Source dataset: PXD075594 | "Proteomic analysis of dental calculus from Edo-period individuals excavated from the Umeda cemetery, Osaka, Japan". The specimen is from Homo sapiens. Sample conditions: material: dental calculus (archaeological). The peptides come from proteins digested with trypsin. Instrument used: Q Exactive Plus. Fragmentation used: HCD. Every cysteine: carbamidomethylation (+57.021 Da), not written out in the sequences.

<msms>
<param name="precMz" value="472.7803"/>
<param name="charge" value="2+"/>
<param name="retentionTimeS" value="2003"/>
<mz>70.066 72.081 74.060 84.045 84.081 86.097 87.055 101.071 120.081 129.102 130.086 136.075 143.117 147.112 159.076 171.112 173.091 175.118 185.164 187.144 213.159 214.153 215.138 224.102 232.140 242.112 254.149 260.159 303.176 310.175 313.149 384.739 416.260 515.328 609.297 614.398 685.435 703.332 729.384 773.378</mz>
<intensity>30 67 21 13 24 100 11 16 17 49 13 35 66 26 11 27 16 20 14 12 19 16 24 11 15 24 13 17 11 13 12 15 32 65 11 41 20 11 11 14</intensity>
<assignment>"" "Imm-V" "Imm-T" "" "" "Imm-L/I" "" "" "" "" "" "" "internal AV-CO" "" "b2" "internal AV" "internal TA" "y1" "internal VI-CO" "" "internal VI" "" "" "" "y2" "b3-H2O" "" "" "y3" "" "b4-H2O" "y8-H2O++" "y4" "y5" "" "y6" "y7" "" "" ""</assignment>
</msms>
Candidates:
* ASTAVVIAGR | 99%
Mods: none | Formula: C40H73N13O13 | Theoretical neutral mass: 943.5451 Da | Cleavages seen: 8 of 9 | Protein's organism: Homo sapiens